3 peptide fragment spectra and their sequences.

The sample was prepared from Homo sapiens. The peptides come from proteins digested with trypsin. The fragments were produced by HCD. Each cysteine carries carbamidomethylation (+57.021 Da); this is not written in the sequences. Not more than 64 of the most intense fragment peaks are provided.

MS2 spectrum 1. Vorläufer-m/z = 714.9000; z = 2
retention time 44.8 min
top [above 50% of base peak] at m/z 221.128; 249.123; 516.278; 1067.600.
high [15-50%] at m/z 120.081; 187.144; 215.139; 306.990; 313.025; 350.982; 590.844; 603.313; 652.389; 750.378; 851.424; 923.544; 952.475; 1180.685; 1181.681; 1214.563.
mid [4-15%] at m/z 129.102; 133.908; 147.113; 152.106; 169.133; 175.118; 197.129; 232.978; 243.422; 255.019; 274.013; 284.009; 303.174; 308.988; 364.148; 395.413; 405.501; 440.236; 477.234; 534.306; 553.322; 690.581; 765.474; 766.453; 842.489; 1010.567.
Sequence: TFIGSSALVIHQR
Match confidence: confident
Modified residues: none | Calculated mass: 1427.7885 Da | Cleavages seen: 10 of 12 | Taxon: Homo sapiens | Measured neutral mass: 1427.785 Da
Peak assignments: 221.128 [a2] | 249.123 [b2] | 1067.600 [y10] | 120.081 [imm. F] | 590.844 [y11++] | 1181.681 [y11 isotope] | 1180.685 [y11] | 923.544 [y8] | 652.389 [y5] | 1010.567 [y9] | 553.322 [y4] | 440.236 [y3] | 303.174 [y2] | 534.306 [y10++] | 765.474 [y6] | 175.118 [y1]

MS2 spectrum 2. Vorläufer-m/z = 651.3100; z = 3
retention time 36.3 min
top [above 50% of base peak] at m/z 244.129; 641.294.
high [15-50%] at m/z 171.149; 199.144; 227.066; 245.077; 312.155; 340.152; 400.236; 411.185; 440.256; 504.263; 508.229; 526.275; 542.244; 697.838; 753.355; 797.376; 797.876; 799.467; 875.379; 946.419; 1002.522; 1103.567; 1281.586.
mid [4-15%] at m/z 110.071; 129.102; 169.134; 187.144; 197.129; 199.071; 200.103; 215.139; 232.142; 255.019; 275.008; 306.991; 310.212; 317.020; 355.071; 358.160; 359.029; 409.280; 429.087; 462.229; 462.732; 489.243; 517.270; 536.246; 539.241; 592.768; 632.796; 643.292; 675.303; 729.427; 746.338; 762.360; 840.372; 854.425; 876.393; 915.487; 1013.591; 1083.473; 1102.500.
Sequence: EDIAQIPTHAEAGEQEGR as its M+1 isotope
Match confidence: fairly confident
Modified residues: none | Calculated mass: 1949.9079 Da | Cleavages seen: 12 of 17 | Taxon: Homo sapiens | Measured neutral mass: 1950.908 Da (M+1 peak)
Peak assignments: 641.294 [y12++] | 697.838 [y13++] | 797.876 [y15++ isotope] | 542.244 [y10++] | 245.077 [b2] | 340.152 [b3-H2O] | 946.419 [y9] | 797.376 [y15++] | 411.185 [b4-H2O] | 875.379 [y8] | 1281.586 [y12] | 753.355 [y14-NH3++] | 227.066 [b2-H2O] | 358.160 [b3] | 746.338 [y7] | 675.303 [y6] | 110.071 [imm. H] | 1083.473 [y10] | 592.768 [y11++] | 489.243 [y4] | 232.142 [y2] | 539.241 [b5-H2O] | 536.246 [int PTHAE]

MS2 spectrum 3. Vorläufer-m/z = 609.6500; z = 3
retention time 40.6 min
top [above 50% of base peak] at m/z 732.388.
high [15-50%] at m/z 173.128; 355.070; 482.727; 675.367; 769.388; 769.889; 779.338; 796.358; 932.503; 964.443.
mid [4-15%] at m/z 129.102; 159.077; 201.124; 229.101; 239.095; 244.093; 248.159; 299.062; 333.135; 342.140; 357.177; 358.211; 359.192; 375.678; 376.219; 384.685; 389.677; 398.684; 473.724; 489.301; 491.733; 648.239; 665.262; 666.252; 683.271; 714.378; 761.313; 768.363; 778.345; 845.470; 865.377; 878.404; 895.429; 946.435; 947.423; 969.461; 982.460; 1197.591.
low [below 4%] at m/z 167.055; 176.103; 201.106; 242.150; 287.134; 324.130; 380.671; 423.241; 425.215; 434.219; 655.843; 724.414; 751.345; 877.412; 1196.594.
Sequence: QENHSSLVSLGGEIQTK
Match confidence: fairly confident
Modified residues: none | Calculated mass: 1825.9170 Da | Cleavages seen: 9 of 16 | Taxon: Homo sapiens | Measured neutral mass: 1825.928 Da
Peak assignments: 732.388 [y7] | 796.358 [b7] | 932.503 [y9] | 675.367 [y6] | 173.128 [int SL-CO] | 964.443 [b9-H2O] | 779.338 [b7-NH3] | 482.727 [b9-H2O++] | 895.429 [b8] | 845.470 [y8] | 778.345 [b7-H2O] | 489.301 [y4] | 982.460 [b9] | 376.219 [y3] | 248.159 [y2] | 389.677 [b7-H2O++] | 683.271 [b6] | 666.252 [b6-NH3] | 878.404 [b8-NH3] | 398.684 [b7++] | 244.093 [int EN] | 359.192 [y3-NH3] | 357.177 [int LGGE] | 665.262 [b6-H2O] | 201.124 [int SL] | 358.211 [y3-H2O] | 714.378 [y7-H2O] | 491.733 [b9++] | 129.102 [y1-H2O] | 333.135 [b6-H2O++] | 342.140 [b6++] | 768.363 [a7] | 423.241 [y8++] | 242.150 [int IQ] | 425.215 [int HSSL] | 877.412 [b8-H2O]